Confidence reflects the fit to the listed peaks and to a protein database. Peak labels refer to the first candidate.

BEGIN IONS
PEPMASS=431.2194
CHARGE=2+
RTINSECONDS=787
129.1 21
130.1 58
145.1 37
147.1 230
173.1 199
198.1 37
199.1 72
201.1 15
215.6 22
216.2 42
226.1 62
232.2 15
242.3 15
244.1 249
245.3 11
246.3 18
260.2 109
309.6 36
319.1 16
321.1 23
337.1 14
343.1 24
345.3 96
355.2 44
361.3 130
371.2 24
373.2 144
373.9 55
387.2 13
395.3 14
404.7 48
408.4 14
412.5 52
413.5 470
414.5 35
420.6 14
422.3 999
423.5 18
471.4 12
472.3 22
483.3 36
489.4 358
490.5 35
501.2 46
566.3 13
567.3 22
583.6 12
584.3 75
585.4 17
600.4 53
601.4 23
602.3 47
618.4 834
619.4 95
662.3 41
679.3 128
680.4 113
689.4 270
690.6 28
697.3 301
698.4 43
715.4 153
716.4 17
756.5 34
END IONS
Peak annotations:
129.1: y1-H2O
130.1: y1-NH3
145.1: a2
147.1: y1
173.1: b2
216.2: a3
226.1: b3-H2O
244.1: b3
260.2: y2
345.3: y6++
355.2: b4-H2O
361.3: y3
373.2: b4
373.9: y7++
422.3: precursor-H2O++
472.3: y4-NH3
483.3: b5-H2O
489.4: y4
490.5: y4 isotope
501.2: b5
584.3: b6-H2O
585.4: b6-H2O isotope
600.4: y5-H2O
602.3: b6
618.4: y5
619.4: y5 isotope
689.4: y6
690.6: y6 isotope
697.3: b7-H2O
715.4: b7
716.4: b7 isotope
Possible peptides:
1) DGAEQTIK (prob. 99%)
Mods: none
Chemical formula: C35H60N10O15
Precursor error: +0.3 ppm
Bonds covered: 7 of 7
Stretches of unproven order: none

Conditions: Recorded for this sample: organism: Lentimonas sp; material: cells; extract: soluble proteins, in-gel tryptic digest. The proteins had been digested by trypsin. Instrument: LTQ Orbitrap, CID. Fragments were measured at unit resolution, so match them within 0.5 m/z.